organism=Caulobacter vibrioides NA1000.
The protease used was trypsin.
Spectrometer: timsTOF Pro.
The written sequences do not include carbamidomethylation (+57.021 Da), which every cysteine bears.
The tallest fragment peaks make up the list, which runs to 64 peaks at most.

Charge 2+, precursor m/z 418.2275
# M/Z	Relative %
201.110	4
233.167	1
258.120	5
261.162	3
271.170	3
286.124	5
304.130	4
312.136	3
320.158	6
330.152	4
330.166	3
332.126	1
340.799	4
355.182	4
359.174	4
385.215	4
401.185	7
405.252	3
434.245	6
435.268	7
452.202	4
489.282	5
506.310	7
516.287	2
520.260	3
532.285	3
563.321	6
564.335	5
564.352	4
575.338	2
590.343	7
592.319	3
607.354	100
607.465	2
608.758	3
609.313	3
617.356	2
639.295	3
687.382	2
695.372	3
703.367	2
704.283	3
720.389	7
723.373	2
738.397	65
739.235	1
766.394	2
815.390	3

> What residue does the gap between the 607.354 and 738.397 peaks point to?
A gap of 131.043 fits methionine (M), residue mass 131.040.

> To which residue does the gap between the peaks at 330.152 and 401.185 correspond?
The gap amounts to 71.033; the matching residue is alanine (A) at residue mass 71.037.

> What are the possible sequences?
PMTAFIR
Reliability: 0.95

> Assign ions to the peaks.
* 435.268 = y3
* 506.310 = y4
* 607.354 = y5
* 738.397 = y6
* 330.152 = b3
* 401.185 = b4
* 489.282 = y4-NH3
* 720.389 = y6-H2O
* 312.136 = b3-H2O
* 233.167 = int(FI-CO)
* 261.162 = int(FI)
* 286.124 = int(MTA-H2O)
* 304.130 = int(MTA)

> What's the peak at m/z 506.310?
m/z 506.310 is assigned as y4, that is, the last 4 residues (AFIR), charge 1+.